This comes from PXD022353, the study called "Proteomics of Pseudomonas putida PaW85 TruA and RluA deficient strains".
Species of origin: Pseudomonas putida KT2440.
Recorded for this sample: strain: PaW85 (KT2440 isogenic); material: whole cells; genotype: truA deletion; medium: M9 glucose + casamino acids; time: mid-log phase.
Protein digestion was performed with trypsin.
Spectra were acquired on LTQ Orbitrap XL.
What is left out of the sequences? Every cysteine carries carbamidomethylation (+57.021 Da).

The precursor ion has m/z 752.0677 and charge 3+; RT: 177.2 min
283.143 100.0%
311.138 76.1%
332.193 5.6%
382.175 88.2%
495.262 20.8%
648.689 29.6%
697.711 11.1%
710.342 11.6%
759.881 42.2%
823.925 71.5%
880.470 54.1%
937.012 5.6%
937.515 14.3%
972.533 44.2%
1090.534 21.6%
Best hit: YFALLKVDTINFDRPENAK, probability 0.90
PTMs: none | Chemical formula: C104H160N26O30 | Calculated monoisotopic mass: 2253.1794 Da | Intensity explained: 98% | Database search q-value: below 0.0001 | Source protein: Transcription termination factor Rho (rho, Q88CG7) | Protein positions: 110-128 | Taxon: Pseudomonas putida | Observed mass: 2253.181 Da
Ion assignments: a2 = 283.143 | b2 = 311.138 | y3 = 332.193 | b3 = 382.175 | b4 = 495.262 | y17^3+ = 648.689 | y18^3+ = 697.711 | y12^2+ = 710.342 | y13^2+ = 759.881 | y14^2+ = 823.925 | y15^2+ = 880.470 | y16^2+ = 937.012 | y17^2+ = 972.533 | y9 = 1090.534